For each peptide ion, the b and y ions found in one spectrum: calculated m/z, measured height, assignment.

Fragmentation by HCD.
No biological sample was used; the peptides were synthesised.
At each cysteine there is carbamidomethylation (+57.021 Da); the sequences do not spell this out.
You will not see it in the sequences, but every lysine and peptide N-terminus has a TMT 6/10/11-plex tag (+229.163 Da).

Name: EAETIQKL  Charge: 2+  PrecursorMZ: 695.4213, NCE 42
359.213	889	b1
430.250	410	b2
489.360	480	y2
559.292	819	b3
617.418	490	y3
629.874	110	b7++
660.340	999	b4
730.502	190	y4
773.424	440	b5
831.550	200	y5
901.483	310	b6
960.593	110	y6
1031.630	160	y7

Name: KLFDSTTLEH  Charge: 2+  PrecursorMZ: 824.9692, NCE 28
156.077	450	y1
285.119	120	y2
398.203	60	y3
499.251	40	y4
525.323	20	b5++
575.847	40	b6++
587.428	50	b1
626.371	190	b7++
682.913	240	b8++
687.331	110	y6
700.512	30	b2
747.434	999	b9++
847.581	40	b3
962.608	270	b4
1049.640	30	b5
1062.510	30	y9
1150.687	60	b6
1251.735	100	b7
1364.819	180	b8
1493.862	529	b9

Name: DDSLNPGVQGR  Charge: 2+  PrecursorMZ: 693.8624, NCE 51
175.119	390	y1
232.140	150	y2
345.197	320	b1
360.199	80	y3
364.196	30	y7++
459.267	30	y4
460.224	999	b2
516.289	60	y5
547.256	819	b3
613.342	240	y6
660.340	350	b4
727.385	40	y7
774.383	500	b5
840.469	20	y8
871.436	30	b6
927.501	90	y9
928.457	60	b7
1042.528	40	y10

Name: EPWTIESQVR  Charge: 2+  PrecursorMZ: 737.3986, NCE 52
175.119	849	y1
274.187	140	y2
359.213	999	b1
402.246	60	y3
456.266	220	b2
489.278	260	y4
618.321	60	y5
642.345	160	b3
731.405	40	y6
743.393	160	b4
832.452	40	y7
856.477	20	b5
1018.532	20	y8
1115.584	30	y9

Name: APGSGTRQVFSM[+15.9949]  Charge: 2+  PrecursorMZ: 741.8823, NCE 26
166.053	70	y1
253.085	100	y2
301.207	929	b1
400.154	70	y3
428.746	50	b7++
455.282	20	b3
492.775	40	b8++
542.314	90	b4
591.782	190	y11++
615.843	90	b10++
659.359	280	b11++
700.383	60	b6
1083.611	30	b9
1182.557	999	y11
1230.679	20	b10
1317.711	40	b11

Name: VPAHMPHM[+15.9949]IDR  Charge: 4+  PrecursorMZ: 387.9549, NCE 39
175.119	340	y1
290.146	140	y2
317.697	400	b4++
329.239	999	b1
333.851	30	b7+++
344.166	80	y5++
383.218	80	b5++
392.692	30	y6++
403.230	190	y3
426.291	90	b2
431.744	20	b6++
497.328	559	b3
500.273	20	b7++
550.265	30	y4
634.387	80	b4
687.324	10	y5
765.428	40	b5
784.377	20	y6

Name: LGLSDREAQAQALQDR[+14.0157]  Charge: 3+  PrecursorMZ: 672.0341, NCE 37
189.135	999	y1
304.162	50	y2
343.254	150	b1
400.276	70	b2
432.220	70	y3
436.264	100	b6++
500.785	50	b7++
513.360	110	b3
536.303	40	b8++
545.304	80	y4
600.333	70	b9++
616.341	130	y5
635.851	80	b10++
650.342	290	y11++
699.881	180	b11++
707.855	10	y12++
715.419	140	b5
735.399	170	b12++
744.400	80	y6
751.371	20	y13++
791.941	70	b13++
807.913	10	y14++
815.437	100	y7
836.424	100	y15++
855.970	30	b14++
913.484	160	b15++
943.496	40	y8
1014.533	40	y9
1143.575	30	y10

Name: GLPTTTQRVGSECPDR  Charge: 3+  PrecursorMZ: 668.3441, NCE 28
175.119	999	y1
287.192	270	b1
290.146	20	y2
387.199	120	y3
400.276	569	b2
497.328	20	b3
538.251	20	y9++
542.819	120	b8++
547.229	280	y4
592.353	20	b9++
598.376	180	b4
602.280	30	y10++
620.864	30	b10++
652.804	20	y11++
664.380	50	b11++
676.272	40	y5
699.424	160	b5
703.328	20	y12++
728.901	320	b12++
753.852	10	y13++
800.472	100	b6
802.378	300	y14++
808.917	170	b13++
820.325	390	y7
857.443	10	b14++
858.920	30	y15++
914.957	539	b15++
919.394	300	y8
928.530	50	b7

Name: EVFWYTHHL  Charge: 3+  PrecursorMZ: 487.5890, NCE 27
132.102	30	y1
136.078	250	Y immonium
254.137	40	y4++
269.161	280	y2
335.669	110	y5++
359.213	90	b1
406.220	130	y3
428.709	70	y6++
458.281	579	b2
502.243	10	y7++
507.267	320	y4
596.803	10	b7++
605.350	999	b3
665.333	40	b8++
670.331	490	y5
791.429	280	b4
856.410	150	y6
954.492	30	b5

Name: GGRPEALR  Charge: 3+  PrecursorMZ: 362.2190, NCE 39
175.119	999	y1
250.661	100	b3++
287.192	140	b1
288.203	160	y2
293.171	70	y5++
299.187	20	b4++
344.213	160	b2
359.240	300	y3
363.708	370	b5++
371.222	20	y6++
399.227	50	b6++
399.733	50	y7++
488.283	200	y4
585.336	450	y5
726.410	30	b5

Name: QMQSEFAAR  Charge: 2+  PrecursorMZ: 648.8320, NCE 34
175.119	899	y1
246.156	80	y2
317.193	80	y3
358.229	589	b1
464.262	519	y4
489.269	290	b2
593.304	70	y5
617.328	380	b3
680.336	190	y6
704.360	230	b4
808.395	260	y7
833.402	999	b5
939.435	639	y8
980.471	470	b6
1051.508	490	b7
1122.545	440	b8

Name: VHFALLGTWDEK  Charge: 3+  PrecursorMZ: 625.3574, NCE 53
233.652	200	b2++
307.187	200	b3++
329.239	470	b1
342.705	100	b4++
376.276	130	y1
466.298	999	b2
505.318	110	y2
613.366	150	b3
620.345	80	y3
684.403	110	b4
797.487	20	b5

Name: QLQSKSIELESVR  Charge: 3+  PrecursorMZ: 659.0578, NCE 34
175.119	899	y1
274.187	110	y2
358.229	579	b1
361.219	609	y3
471.313	250	b2
490.262	90	y4
522.334	320	b5++
565.850	370	b6++
599.371	200	b3
603.346	330	y5
622.392	280	b7++
645.385	180	y9++
686.403	140	b4
686.914	999	b8++
688.901	240	y10++
732.389	200	y6
743.456	320	b9++
752.930	330	y11++
807.977	769	b10++
809.472	470	y12++
845.473	70	y7
851.493	500	b11++
901.027	370	b12++
932.505	180	y8